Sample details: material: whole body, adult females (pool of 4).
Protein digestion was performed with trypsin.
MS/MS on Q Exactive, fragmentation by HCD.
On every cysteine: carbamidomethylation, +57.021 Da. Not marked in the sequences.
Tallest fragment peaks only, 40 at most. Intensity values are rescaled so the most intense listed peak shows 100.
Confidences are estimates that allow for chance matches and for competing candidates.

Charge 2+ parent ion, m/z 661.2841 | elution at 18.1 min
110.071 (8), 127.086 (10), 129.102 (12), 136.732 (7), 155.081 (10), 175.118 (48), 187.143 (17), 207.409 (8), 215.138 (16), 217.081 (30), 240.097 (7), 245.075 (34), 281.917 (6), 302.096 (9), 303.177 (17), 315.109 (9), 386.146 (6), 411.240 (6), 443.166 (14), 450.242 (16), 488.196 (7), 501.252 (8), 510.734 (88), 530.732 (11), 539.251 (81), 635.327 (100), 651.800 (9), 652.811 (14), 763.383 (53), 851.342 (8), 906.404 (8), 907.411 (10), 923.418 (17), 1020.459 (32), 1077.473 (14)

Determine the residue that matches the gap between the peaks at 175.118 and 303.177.
The gap equals 128.059 and corresponds to glutamine (Q), which has a residue mass of 128.059.

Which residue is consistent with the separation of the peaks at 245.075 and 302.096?
Observed difference: 57.021. Matching residue: glycine (G). Residue mass: 57.021.

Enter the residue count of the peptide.
Its length is 11 residues.

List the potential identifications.
DEGPCQGQFQR [confident]

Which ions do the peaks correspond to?
y5+ = 635.327; y8++ = 510.734; y9++ = 539.251; y6+ = 763.383; y1+ = 175.118; b2+ = 245.075; y8+ = 1020.459; a2+ = 217.081; y2+ = 303.177; y7+ = 923.418; y3+ = 450.242; y9+ = 1077.473; int. GPCQ = 443.166; y9-NH3++ = 530.732; int. GP = 155.081; int. GP-CO = 127.086; b3+ = 302.096; int. GPC = 315.109; int. PCQ = 386.146

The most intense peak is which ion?
The annotation at m/z 635.327 is y5+, which stands for the last 5 residues (GQFQR), charge 1+.